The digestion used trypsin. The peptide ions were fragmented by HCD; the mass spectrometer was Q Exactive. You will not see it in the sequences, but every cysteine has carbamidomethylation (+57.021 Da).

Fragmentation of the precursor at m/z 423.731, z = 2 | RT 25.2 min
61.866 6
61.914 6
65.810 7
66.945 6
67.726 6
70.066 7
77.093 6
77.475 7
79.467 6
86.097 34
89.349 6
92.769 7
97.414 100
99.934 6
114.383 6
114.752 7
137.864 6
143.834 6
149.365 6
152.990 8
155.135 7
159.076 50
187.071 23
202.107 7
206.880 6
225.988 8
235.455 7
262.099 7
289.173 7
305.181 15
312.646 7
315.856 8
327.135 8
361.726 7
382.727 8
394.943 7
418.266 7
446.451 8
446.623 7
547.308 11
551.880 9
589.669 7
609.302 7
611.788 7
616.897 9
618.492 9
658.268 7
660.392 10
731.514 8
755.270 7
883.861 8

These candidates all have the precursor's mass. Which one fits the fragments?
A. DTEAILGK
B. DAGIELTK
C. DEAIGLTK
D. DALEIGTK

The answer is DALEIGTK, option D. Tally of matched b and y ions: 0 for A, 2 for B, 1 for C and 5 for D.

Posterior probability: 0.99
Marked peaks: 86.097: imm. L/I; 159.076: a2; 187.071: b2; 305.181: y3; 418.266: y4; 547.308: y5; 660.392: y6